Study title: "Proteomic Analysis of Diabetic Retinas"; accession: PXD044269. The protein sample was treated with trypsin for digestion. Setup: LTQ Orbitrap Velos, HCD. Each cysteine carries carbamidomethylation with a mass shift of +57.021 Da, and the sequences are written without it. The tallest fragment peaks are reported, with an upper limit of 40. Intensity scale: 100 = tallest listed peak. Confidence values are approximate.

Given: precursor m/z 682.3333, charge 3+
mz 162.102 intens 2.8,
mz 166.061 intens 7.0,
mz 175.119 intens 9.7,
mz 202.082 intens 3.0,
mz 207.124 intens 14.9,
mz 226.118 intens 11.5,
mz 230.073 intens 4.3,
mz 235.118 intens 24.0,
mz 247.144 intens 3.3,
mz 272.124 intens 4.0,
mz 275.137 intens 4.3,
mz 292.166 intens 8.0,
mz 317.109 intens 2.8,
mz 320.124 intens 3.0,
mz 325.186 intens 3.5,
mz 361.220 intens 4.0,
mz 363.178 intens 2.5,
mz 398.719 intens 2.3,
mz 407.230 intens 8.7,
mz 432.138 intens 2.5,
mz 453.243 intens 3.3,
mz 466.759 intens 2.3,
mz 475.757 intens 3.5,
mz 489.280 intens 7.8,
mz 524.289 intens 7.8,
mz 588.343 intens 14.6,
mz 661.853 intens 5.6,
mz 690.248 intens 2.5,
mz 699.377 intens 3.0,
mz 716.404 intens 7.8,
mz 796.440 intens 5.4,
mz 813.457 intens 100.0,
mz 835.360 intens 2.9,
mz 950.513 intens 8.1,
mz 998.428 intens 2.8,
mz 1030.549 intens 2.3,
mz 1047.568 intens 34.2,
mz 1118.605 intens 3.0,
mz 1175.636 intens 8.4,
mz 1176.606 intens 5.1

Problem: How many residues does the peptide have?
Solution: Length: 18 residues.

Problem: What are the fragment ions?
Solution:
y1 +R: 175.119
y3 +SV: 361.220
y4 +Q: 489.280
y5 +V: 588.343
y6 +Q: 716.404
y7 +P: 813.457
y7^2+: 407.230
y8 +H: 950.513
y8^2+: 475.757
y9 +P: 1047.568
y9^2+: 524.289
y10 +A: 1118.605
y11 +G: 1175.636
y12^2+ +F: 661.853
b2 +YK: 292.166
b9: 998.428
y6-17: 699.377
y7-17: 796.440
y7-17^2+: 398.719
y8-18^2+: 466.759
y9-17: 1030.549
b2-17: 275.137
internal NS: 202.082
internal PH-28: 207.124
internal PQ: 226.118
internal PH: 235.118
internal DNS: 317.109
internal DFG: 320.124
internal PQV: 325.186
internal HPQ: 363.178
internal DNSD: 432.138
internal PQVQ: 453.243

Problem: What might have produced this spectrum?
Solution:
- YKDNSDFGAPHPQVQSVR 0.99

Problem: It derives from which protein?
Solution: Beta-crystallin B2 (Crybb2, P62696), residues 171 to 188.

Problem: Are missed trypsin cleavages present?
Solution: 1 (after K2).